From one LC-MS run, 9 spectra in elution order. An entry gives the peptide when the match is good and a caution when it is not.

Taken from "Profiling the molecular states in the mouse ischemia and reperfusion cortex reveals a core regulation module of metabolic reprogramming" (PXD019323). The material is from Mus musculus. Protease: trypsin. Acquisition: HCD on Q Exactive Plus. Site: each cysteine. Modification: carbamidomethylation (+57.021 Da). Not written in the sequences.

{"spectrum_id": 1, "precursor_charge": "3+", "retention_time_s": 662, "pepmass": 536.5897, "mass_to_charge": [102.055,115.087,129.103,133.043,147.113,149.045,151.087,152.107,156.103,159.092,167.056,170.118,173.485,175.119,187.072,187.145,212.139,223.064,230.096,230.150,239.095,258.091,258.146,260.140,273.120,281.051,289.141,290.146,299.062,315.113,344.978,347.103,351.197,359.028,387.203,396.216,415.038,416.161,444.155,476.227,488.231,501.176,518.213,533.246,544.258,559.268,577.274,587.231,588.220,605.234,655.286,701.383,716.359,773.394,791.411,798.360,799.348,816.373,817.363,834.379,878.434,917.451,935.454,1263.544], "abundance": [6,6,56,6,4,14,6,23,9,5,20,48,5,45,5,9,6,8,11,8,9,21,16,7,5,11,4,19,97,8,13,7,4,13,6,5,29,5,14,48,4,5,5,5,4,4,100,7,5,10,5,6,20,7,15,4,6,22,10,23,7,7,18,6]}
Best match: KTPCGEGSK[hydroxyisobutyryl]TWDR
Match confidence: 90%
Fragment annotation: 175.12 y1+, 290.15 y2+, 476.23 y3+, 577.27 y4+, 289.14 y4++, 791.41 y5+, 878.43 y6+, 935.45 y7+, 230.15 b2+, 544.26 b5+, 817.36 b8+, 273.12 y2-NH3+, 559.27 y4-H2O+, 773.39 y5-H2O+, 387.20 y5-H2O++, 917.45 y7-H2O+, 1263.54 y10-H2O+, 212.14 b2-H2O+, 655.29 b6-H2O+, 799.35 b8-H2O+, 315.11 internal PCG, 347.10 internal CGE, 416.16 internal TPCG, 444.16 internal PCGE, 501.18 internal PCGEG, 102.06 immonium E, 133.04 immonium C(cam), 159.09 immonium W

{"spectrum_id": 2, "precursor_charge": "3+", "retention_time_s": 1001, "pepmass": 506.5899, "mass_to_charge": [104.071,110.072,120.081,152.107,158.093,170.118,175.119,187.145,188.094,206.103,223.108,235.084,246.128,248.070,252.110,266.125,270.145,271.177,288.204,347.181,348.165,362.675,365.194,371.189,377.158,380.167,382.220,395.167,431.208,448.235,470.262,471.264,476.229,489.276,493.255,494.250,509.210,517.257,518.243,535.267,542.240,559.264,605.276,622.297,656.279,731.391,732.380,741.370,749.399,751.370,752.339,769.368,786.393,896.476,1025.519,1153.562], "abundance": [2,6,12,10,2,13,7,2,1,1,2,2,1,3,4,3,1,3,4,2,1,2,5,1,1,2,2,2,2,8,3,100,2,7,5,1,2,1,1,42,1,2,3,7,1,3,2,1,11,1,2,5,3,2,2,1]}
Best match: LNHQEFK[hydroxyisobutyryl]SCLR
Match confidence: 90%
Fragment annotation: 175.12 y1+, 288.20 y2+, 448.24 y3+, 535.27 y4+, 749.40 y5+, 896.48 y6+, 1025.52 y7+, 1153.56 y8+, 365.19 b3+, 493.26 b4+, 622.30 b5+, 769.37 b6+, 158.09 y1-NH3+, 271.18 y2-NH3+, 431.21 y3-NH3+, 517.26 y4-H2O+, 518.24 y4-NH3+, 731.39 y5-H2O+, 732.38 y5-NH3+, 347.18 b3-H2O+, 348.17 b3-NH3+, 476.23 b4-NH3+, 605.28 b5-NH3+, 752.34 b6-NH3+, 741.37 a6+, 248.07 internal SC, 252.11 internal NH, 266.13 internal HQ, 377.16 internal HQE-H2O, 380.17 internal NHQ, 395.17 internal HQE, 509.21 internal NHQE, 542.24 internal HQEF, 110.07 immonium H, 120.08 immonium F

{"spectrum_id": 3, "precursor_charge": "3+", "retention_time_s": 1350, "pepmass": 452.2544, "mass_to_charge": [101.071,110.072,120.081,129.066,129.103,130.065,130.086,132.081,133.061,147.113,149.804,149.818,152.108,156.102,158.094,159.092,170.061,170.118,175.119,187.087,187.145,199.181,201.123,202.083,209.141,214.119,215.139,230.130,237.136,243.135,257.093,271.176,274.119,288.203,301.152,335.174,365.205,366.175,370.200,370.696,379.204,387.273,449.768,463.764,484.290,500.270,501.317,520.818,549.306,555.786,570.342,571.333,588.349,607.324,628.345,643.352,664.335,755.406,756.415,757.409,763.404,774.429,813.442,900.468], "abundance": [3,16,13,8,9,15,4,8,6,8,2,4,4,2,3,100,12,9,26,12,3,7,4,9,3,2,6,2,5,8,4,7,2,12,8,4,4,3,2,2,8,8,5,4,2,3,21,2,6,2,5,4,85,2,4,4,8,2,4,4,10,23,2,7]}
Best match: ILEVHVDK[hydroxyisobutyryl]GMK
Match confidence: 40%
Fragment annotation: 147.11 y1+, 335.17 y3+, 549.31 y4+, 664.34 y5+, 763.40 y6+, 900.47 y7+, 500.27 y8++, 129.10 y1-H2O+, 130.09 y1-NH3+, 555.79 y9-H2O++, 199.18 a2+, 110.07 immonium H

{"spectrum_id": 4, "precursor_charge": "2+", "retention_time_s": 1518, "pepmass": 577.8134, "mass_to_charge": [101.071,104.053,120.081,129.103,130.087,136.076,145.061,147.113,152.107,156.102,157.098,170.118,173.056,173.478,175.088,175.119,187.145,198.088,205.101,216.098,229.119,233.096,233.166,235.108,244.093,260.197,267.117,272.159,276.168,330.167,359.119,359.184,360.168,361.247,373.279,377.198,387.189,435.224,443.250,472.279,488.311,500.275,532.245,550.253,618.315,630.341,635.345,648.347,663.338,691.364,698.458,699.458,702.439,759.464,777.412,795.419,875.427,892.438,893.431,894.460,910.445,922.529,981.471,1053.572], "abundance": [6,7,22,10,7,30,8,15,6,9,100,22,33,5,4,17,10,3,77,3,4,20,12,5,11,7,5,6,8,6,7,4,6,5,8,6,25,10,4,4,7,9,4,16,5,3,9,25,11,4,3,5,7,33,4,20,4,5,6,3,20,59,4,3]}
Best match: TMYGK[hydroxyisobutyryl]DLIK
Match confidence: 90%
Fragment annotation: 147.11 y1+, 260.20 y2+, 373.28 y3+, 488.31 y4+, 702.44 y5+, 759.46 y6+, 922.53 y7+, 1053.57 y8+, 233.10 b2+, 129.10 y1-H2O+, 130.09 y1-NH3+, 205.10 a2+, 387.19 internal GK[hydroxyisobutyryl]D, 435.22 internal YGK[hydroxyisobutyryl], 443.25 internal K[hydroxyisobutyryl]DL, 500.28 internal GK[hydroxyisobutyryl]DL, 550.25 internal YGK[hydroxyisobutyryl]D, 104.05 immonium M, 136.08 immonium Y

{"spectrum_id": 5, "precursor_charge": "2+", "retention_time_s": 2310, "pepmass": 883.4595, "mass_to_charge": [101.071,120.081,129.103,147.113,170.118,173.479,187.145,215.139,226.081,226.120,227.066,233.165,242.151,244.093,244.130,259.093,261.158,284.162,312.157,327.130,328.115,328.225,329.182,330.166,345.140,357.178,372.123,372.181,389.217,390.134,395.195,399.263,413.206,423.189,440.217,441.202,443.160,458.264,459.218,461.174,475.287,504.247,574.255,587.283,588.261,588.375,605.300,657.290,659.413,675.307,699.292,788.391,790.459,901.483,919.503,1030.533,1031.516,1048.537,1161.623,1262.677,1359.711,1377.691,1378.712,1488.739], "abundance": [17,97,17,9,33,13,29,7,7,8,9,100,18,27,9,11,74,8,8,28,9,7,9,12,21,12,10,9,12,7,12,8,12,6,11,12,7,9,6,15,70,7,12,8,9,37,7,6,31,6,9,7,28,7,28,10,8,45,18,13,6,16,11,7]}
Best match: FLQDTIEEMALK[hydroxyisobutyryl]NK
Match confidence: 85%
Fragment annotation: 147.11 y1+, 475.29 y3+, 588.38 y4+, 659.41 y5+, 790.46 y6+, 919.50 y7+, 1048.54 y8+, 1161.62 y9+, 1262.68 y10+, 1377.69 y11+, 261.16 b2+, 389.22 b3+, 504.25 b4+, 605.30 b5+, 129.10 y1-H2O+, 244.13 y2-NH3+, 458.26 y3-NH3+, 901.48 y7-H2O+, 1030.53 y8-H2O+, 1031.52 y8-NH3+, 587.28 b5-H2O+, 588.26 b5-NH3+, 1488.74 b12-NH3+, 233.17 a2+, 187.15 internal TI-CO, 215.14 internal TI, 242.15 internal LQ, 244.09 internal QD, 259.09 internal EE, 312.16 internal DTI-H2O, 327.13 internal QDT-H2O, 328.23 internal LK[hydroxyisobutyryl], 329.18 internal K[hydroxyisobutyryl]N, 330.17 internal DTI, 345.14 internal QDT, 357.18 internal LQD, 372.12 internal EEM-H2O, 372.18 internal IEE, 390.13 internal EEM, 399.26 internal ALK[hydroxyisobutyryl], 461.17 internal EEMA, 101.07 immonium Q, 120.08 immonium F

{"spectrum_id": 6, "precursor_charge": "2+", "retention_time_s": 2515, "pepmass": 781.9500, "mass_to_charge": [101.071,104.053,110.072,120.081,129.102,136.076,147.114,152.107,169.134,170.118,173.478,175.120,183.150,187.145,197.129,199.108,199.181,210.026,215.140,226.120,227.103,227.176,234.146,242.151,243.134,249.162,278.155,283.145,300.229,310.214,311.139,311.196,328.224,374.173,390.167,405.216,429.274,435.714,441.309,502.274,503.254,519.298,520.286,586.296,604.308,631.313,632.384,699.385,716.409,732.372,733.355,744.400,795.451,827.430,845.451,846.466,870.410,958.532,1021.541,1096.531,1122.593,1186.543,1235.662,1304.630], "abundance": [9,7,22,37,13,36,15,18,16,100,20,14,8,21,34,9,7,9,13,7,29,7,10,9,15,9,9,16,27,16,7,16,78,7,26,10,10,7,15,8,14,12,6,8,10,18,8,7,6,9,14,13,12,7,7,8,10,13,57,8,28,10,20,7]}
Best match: LK[hydroxyisobutyryl]LTPEYLQLMK
Match confidence: 90%
Fragment annotation: 147.11 y1+, 278.16 y2+, 519.30 y4+, 632.38 y5+, 795.45 y6+, 1021.54 y8+, 1122.59 y9+, 328.22 b2+, 441.31 b3+, 129.10 y1-H2O+, 502.27 y4-NH3+, 716.41 y11-H2O++, 310.21 b2-H2O+, 311.20 b2-NH3+, 300.23 a2+, 390.17 internal PEY, 405.22 internal YLQ, 429.27 internal K[hydroxyisobutyryl]LT, 503.25 internal PEYL, 631.31 internal PEYLQ, 744.40 internal PEYLQL, 101.07 immonium Q, 104.05 immonium M, 136.08 immonium Y

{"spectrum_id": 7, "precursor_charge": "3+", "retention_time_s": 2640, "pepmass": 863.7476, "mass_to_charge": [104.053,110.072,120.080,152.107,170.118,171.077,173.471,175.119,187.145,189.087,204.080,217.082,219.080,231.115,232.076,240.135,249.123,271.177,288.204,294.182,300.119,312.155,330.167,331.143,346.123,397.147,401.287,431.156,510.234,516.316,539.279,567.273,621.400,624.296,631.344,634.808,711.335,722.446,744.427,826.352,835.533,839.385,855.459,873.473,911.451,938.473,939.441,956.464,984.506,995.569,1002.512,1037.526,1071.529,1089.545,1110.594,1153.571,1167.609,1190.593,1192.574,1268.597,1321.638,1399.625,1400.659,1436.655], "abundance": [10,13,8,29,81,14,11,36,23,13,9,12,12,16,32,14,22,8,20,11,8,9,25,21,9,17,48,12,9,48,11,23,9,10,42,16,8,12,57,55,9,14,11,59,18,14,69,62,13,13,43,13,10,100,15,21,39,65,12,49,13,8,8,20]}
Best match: ACVVHGSDLK[Lactyl]DMTSEQ[Deamidated]LDEILR
Match confidence: 35%
Fragment annotation: 175.12 y1+, 288.20 y2+, 401.29 y3+, 232.08 b2+, 331.14 b3+, 567.27 b5+, 624.30 b6+, 711.34 b7+, 826.35 b8+, 939.44 b9+, 271.18 y2-NH3+, 204.08 a2+, 539.28 a5+, 346.12 internal SEQ[Deamidated], 397.15 internal HGSD, 104.05 immonium M, 110.07 immonium H

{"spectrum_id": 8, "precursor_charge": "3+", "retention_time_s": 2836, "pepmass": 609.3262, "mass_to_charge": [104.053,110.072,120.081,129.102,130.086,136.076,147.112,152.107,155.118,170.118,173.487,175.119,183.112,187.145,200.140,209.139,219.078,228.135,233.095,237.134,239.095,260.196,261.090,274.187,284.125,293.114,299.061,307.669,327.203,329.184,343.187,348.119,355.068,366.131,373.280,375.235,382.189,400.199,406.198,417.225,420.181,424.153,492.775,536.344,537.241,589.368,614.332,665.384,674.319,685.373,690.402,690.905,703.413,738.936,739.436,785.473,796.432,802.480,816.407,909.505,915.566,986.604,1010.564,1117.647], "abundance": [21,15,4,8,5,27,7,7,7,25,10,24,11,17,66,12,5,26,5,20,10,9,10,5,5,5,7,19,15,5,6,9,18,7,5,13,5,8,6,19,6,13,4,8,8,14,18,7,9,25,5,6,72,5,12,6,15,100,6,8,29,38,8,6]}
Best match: HVYK[hydroxyisobutyryl]AMTLMEYLIK
Match confidence: 90%
Fragment annotation: 147.11 y1+, 260.20 y2+, 373.28 y3+, 187.15 y3++, 536.34 y4+, 665.38 y5+, 796.43 y6+, 909.51 y7+, 1010.56 y8+, 237.13 b2+, 400.20 b3+, 614.33 b4+, 307.67 b4++, 685.37 b5+, 343.19 b5++, 816.41 b6+, 129.10 y1-H2O+, 130.09 y1-NH3+, 382.19 b3-H2O+, 209.14 a2+, 406.20 internal EYL, 424.15 internal MEY, 537.24 internal LMEY, 104.05 immonium M, 110.07 immonium H, 136.08 immonium Y

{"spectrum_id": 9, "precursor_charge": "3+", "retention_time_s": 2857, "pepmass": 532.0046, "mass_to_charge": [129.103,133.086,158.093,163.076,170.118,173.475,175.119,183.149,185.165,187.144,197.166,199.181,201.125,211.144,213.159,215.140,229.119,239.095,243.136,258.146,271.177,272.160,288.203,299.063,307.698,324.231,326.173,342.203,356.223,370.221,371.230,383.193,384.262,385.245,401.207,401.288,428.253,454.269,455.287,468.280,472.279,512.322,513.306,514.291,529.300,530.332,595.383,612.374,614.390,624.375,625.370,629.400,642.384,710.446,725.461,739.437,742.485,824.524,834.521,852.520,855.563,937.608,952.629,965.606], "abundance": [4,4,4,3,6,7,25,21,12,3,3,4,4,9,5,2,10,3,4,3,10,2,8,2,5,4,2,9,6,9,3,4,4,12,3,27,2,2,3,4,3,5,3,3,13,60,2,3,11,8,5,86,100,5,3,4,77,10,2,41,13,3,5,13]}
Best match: KEK[hydroxyisobutyryl]GLPILVELLR
Match confidence: 85%
Fragment annotation: 175.12 y1+, 288.20 y2+, 401.29 y3+, 530.33 y4+, 629.40 y5+, 742.49 y6+, 855.56 y7+, 952.63 y8+, 258.15 b2+, 472.28 b3+, 529.30 b4+, 642.38 b5+, 739.44 b6+, 370.22 b6++, 852.52 b7+, 965.61 b8+, 710.45 b12++, 158.09 y1-NH3+, 271.18 y2-NH3+, 384.26 y3-NH3+, 512.32 y4-H2O+, 513.31 y4-NH3+, 612.37 y5-NH3+, 725.46 y6-NH3+, 454.27 b3-H2O+, 624.38 b5-H2O+, 614.39 a5+, 824.52 a7+, 937.61 a8+, 183.15 internal LP-CO, 185.17 internal LV-CO, 201.13 internal VE-CO, 211.14 internal LP, 213.16 internal LV, 215.14 internal EL-CO, 229.12 internal VE, 243.14 internal EL, 272.16 internal K[hydroxyisobutyryl]G, 324.23 internal LPI, 342.20 internal LVE, 383.19 internal EK[hydroxyisobutyryl]G-H2O, 385.25 internal K[hydroxyisobutyryl]GL, 401.21 internal EK[hydroxyisobutyryl]G, 455.29 internal ILVE, 514.29 internal EK[hydroxyisobutyryl]GL